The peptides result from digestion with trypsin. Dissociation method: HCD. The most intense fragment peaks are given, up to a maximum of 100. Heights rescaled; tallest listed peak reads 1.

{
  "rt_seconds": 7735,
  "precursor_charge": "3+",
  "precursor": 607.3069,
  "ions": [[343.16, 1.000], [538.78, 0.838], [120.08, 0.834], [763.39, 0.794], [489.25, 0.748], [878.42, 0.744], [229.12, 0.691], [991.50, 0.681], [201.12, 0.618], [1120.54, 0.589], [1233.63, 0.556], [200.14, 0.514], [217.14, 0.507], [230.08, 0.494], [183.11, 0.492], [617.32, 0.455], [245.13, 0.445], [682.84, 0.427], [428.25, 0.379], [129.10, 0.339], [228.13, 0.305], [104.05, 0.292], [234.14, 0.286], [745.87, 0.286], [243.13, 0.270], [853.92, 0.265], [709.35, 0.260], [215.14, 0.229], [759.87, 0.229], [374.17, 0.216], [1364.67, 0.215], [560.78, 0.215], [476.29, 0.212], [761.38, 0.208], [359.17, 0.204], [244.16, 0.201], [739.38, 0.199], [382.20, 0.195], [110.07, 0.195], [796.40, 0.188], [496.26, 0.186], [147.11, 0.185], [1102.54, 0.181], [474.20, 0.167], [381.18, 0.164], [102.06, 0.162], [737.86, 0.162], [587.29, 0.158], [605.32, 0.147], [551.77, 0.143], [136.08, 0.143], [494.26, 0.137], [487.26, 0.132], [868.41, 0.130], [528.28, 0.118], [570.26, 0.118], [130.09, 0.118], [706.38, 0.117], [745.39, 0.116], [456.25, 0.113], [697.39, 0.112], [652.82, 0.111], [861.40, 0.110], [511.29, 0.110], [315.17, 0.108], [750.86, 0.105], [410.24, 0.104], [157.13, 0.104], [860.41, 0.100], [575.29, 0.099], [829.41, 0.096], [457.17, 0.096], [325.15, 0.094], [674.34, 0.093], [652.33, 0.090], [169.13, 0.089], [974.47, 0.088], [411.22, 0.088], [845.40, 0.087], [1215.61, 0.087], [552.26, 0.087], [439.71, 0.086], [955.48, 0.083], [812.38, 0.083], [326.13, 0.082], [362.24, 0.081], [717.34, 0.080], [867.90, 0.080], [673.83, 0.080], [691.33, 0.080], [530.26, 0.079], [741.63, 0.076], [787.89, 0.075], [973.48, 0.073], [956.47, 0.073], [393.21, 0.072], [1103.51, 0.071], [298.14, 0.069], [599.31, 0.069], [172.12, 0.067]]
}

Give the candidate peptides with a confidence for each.
LDNLMLELDGTENKSK
Estimated confidence: 99%

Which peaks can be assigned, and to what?
y1 147.11
y2 234.14
y3 362.24
y4 476.29
y5 605.32
y7 763.39
y7²⁺ 382.20
y8 878.42
y8²⁺ 439.71
y9 991.50
y9²⁺ 496.26
y10 1120.54
y10²⁺ 560.78
y11 1233.63
y11²⁺ 617.32
y12 1364.67
y12²⁺ 682.84
y13²⁺ 739.38
y14²⁺ 796.40
y15²⁺ 853.92
b2 229.12
b3 343.16
b4 456.25
b5 587.29
b7 829.41
y1-H2O 129.10
y1-NH3 130.09
y7-H2O 745.39
y8-H2O 860.41
y8-NH3 861.40
y9-H2O 973.48
y9-NH3 974.47
y9-H2O²⁺ 487.26
y10-H2O 1102.54
y10-NH3 1103.51
y10-H2O²⁺ 551.77
y10-NH3²⁺ 552.26
y12-H2O²⁺ 673.83
y14-NH3²⁺ 787.89
y15-NH3²⁺ 845.40
b3-H2O 325.15
b3-NH3 326.13
b5-NH3 570.26
a2 201.12
a3 315.17
a4 428.25
internal NL-CO 200.14
internal LE-CO 215.14
internal LM-CO 217.14
internal NL 228.13
internal DN 230.08
internal LE 243.13
internal LM 245.13
internal NLM 359.17
internal MLE 374.17
internal DNLM 474.20
immonium E 102.06
immonium M 104.05

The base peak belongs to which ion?
m/z 343.16 is labelled b3, which refers to the first 3 residues (LDN), charge 1+.